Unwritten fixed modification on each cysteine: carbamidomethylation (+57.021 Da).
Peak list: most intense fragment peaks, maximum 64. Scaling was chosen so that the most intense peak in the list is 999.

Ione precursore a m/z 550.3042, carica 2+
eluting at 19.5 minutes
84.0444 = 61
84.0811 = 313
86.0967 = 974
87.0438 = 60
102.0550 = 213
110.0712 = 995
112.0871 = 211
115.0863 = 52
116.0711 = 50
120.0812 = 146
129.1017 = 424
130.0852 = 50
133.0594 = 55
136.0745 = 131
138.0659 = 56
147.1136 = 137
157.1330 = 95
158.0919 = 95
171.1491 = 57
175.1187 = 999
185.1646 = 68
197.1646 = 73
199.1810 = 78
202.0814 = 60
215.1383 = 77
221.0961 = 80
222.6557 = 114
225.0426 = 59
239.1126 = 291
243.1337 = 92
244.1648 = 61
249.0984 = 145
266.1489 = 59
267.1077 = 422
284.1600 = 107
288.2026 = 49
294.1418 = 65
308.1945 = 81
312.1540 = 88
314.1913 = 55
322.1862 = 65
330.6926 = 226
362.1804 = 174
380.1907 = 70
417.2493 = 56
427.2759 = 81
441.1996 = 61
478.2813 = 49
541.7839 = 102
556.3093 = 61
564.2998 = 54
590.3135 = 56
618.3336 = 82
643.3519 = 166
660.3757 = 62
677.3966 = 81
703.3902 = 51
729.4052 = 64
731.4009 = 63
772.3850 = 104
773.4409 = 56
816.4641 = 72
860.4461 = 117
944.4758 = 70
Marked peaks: y1 +R = 175.1187 | y3 +FR = 478.2813 | y6++ +LIE = 417.2493 | b2 +HE = 267.1077 | b3 +L = 380.1907 | y1-NH3 = 158.0919 | y2-NH3 = 314.1913 | y4-NH3 = 590.3135 | y5-NH3 = 703.3902 | y6-NH3 = 816.4641 | b2-H2O = 249.0984 | b3-H2O = 362.1804 | a2 = 239.1126 | p-NH3++ = 541.7839 | internal-EL-CO = 215.1383 | internal-EL = 243.1337 | E-H2O immonium = 84.0444 | L/I immonium = 86.0967 | E immonium = 102.0550 | H immonium = 110.0712 | R-NH3 immonium = 112.0871 | F immonium = 120.0812
Assignment: HELIEFRR
Match confidence: almost certain
Other contenders: nothing close
PTMs: none | Formula: C49H78N16O13 | Matched intensity: 58% | Backbone bonds with an ion: 4 of 7 | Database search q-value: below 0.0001 | Observed mass: 1098.594 Da | Stretches of unproven order: H1-E2, I4-E5, F6-R7

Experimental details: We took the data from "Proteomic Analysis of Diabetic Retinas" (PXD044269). Sample: Mus musculus. Recorded for this sample: strain: C57BL/6J; material: retina; extract: global proteome (no glycan enrichment). The proteins were cleaved with trypsin. Peptides were fragmented with HCD and the spectra were recorded on LTQ Orbitrap Velos.